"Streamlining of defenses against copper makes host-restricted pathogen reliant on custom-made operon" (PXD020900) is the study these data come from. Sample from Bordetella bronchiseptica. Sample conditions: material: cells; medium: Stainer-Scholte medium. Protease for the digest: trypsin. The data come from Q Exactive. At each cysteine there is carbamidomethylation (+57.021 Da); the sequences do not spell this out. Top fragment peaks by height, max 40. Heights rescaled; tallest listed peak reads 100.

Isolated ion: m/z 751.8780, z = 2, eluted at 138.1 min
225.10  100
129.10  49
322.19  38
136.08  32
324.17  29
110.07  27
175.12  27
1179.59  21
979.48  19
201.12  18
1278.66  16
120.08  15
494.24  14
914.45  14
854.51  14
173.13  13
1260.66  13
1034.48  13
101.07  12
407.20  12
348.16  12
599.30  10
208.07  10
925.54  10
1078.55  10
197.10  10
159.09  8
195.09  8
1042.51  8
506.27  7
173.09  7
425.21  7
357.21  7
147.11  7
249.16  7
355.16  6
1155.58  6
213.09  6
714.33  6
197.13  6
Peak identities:
175.12 → y1 +R
322.19 → y2 +F
494.24 → y4 +GD
979.48 → y9
1078.55 → y10 +V
1179.59 → y11 +T
1278.66 → y12 +V
225.10 → b2 +SH
324.17 → b3 +V
425.21 → b4 +T
1260.66 → y12-18
407.20 → b4-18
506.27 → b5-18
197.10 → a2
173.13 → int(VT-28)
201.12 → int(VT)
110.07 → imm H
120.08 → imm F
Peptide call: SHVTVSAIVDGDFR (good, 90%)
Modified residues: none; Precursor error: -7.4 ppm; Matched intensity: 61%; Bonds covered: 7 of 13; Measured neutral mass: 1501.741 Da; Stretches of unproven order: S1-H2, S6-D10, G11-D12